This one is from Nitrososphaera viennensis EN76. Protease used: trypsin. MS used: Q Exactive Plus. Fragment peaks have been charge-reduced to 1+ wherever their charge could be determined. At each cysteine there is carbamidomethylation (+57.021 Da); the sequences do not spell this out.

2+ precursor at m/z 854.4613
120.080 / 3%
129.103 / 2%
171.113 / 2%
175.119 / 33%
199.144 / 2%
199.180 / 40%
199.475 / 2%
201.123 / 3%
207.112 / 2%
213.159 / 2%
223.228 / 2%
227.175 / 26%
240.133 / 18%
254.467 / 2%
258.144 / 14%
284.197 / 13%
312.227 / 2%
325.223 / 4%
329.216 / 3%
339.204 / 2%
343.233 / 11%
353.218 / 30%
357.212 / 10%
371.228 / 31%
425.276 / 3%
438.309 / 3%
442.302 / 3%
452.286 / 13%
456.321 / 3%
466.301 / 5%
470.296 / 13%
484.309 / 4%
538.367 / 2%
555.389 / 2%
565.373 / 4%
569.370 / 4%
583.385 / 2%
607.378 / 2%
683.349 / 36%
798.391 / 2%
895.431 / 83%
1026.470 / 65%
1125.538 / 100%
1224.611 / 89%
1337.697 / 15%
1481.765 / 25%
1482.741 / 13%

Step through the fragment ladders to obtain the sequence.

The 2+ precursor ion, m/z 854.4613, has neutral mass 1706.908 Da.

The y series goes from the C-terminus, and its starting value is water plus a proton (19.018):
y1 175.119: +156.101 = R
y? 683.349: +508.230 = residues not identified by this step
y? 798.391: +115.042 = D
y? 895.431: +97.040 = P
y? 1026.470: +131.039 = M
y? 1125.538: +99.068 = V
y? 1224.611: +99.073 = V
y? 1337.697: +113.086 = L/I
y? 1481.765: +144.068 = perhaps G + S (order unknown)
Subtract the last y ion from the whole peptide (MH+): 226.15 = perhaps L/I + L/I

Reading from the N-terminal end, the b series starts at a proton (1.007):
b2 227.175: +226.168 = perhaps L/I + L/I
b3 284.197: +57.022 = G
b4 371.228: +87.031 = S
b5 484.309: +113.081 = L/I
b6 583.385: +99.076 = V

Partial sequence: [226.168]GSLVVMPD[508.230]R. L = Leu or Ile.

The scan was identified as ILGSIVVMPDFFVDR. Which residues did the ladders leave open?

Gap 226.168 -> IL (226.168)
Gap 508.230 -> FFVD (508.232)
Its calculated mass is 1706.907 Da, and the precursor gives 1706.908.

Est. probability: 99%
Peak labels:
immonium F: 120.080
internal-LG: 171.113
y1+: 175.119
internal-VV: 199.144
a2+: 199.180
internal-SI: 201.123
internal-IV: 213.159
b2+: 227.175
internal-LGS-H2O: 240.133
internal-LGS: 258.144
b3+: 284.197
internal-IVV: 312.227
a4+: 343.233
b4-H2O+: 353.218
internal-GSIV: 357.212
b4+: 371.228
a5+: 456.321
b5-H2O+: 466.301
b5+: 484.309
a6+: 555.389
b6-H2O+: 565.373
b6+: 583.385
y5+: 683.349
y6+: 798.391
y7+: 895.431
y8+: 1026.470
y9+: 1125.538
y10+: 1224.611
y11+: 1337.697
y13+: 1481.765